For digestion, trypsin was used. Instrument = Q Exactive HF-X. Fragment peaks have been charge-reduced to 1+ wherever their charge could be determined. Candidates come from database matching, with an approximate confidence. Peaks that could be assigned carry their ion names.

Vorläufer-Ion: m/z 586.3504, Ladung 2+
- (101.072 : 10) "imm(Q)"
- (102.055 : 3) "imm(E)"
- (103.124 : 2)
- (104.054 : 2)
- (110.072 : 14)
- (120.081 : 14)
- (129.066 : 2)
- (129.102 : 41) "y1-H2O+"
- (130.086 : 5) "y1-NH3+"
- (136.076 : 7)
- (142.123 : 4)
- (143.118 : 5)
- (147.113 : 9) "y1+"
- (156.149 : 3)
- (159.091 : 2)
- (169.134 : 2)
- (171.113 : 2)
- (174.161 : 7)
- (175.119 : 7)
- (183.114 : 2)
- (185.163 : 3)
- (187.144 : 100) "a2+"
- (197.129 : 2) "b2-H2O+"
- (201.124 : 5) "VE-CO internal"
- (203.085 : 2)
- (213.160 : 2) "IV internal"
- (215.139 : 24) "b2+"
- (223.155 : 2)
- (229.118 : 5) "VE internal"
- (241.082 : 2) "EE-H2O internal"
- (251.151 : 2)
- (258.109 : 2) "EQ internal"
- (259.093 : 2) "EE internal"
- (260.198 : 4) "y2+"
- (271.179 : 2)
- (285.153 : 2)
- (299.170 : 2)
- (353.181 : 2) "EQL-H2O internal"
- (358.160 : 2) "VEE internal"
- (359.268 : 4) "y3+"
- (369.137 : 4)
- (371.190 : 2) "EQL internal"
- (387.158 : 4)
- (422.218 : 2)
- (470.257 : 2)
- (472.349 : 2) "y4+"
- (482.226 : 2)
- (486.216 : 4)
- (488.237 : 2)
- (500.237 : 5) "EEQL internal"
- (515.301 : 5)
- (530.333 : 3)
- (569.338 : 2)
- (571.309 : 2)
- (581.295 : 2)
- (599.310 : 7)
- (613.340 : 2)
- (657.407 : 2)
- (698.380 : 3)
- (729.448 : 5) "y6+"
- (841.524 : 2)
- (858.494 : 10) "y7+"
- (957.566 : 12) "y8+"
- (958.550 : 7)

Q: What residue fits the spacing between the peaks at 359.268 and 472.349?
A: Difference 113.081, in line with leucine or isoleucine (L/I) (residue mass 113.084).

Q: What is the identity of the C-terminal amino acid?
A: Residue: lysine (K).

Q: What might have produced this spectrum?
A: TIVEEQLVLK [99%]

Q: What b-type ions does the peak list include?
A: b2.

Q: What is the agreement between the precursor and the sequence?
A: The calculated m/z equals 586.3503; accordingly, the error equals +0.2 ppm.

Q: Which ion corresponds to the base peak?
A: m/z 187.144 is identified as a2+, representing the first 2 residues (TI), charge 1+, minus CO.

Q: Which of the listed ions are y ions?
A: y1, y2, y3, y4, y6, y7 and y8.